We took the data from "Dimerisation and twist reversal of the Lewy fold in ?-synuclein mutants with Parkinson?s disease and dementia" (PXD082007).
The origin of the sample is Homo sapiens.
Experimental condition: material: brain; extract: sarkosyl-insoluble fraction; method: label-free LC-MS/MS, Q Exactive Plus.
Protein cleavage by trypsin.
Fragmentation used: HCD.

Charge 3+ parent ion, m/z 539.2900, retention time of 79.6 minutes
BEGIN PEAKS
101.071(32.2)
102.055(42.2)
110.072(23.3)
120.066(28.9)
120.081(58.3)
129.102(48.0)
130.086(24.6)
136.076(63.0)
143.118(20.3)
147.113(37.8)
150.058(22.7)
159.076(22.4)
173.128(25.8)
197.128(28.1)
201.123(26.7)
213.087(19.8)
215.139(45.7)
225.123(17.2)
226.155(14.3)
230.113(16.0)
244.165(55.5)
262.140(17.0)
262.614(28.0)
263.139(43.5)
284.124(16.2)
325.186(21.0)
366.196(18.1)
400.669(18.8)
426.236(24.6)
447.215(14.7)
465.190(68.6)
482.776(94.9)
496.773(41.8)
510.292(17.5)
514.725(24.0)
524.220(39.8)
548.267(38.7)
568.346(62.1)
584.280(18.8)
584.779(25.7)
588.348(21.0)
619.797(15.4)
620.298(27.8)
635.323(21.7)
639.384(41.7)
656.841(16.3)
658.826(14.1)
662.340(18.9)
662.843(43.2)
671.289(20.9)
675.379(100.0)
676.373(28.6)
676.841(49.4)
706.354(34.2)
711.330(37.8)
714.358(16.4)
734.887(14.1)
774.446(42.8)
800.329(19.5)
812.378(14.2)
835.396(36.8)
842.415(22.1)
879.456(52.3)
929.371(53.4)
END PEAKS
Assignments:
120.066,y(1) +T
588.348,y(5)
675.379,y(6) +S
774.446,y(7) +V
201.123,b(2) +LS
714.358,b(6)
842.415,b(7) +Q
656.841,b(11)^2+
102.055,y(1)-H2O
173.128,a(2)
101.071,imm. Q
110.072,imm. H
120.081,imm. F
Likeliest peptide: LSFHQTQVSQRLAT, probability 0.99
Error: +0.2 ppm; Intensity explained: 22%; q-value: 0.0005; From protein: FAST kinase domain-containing protein 4 (TBRG4, Q969Z0); Observed mass: 1614.848 Da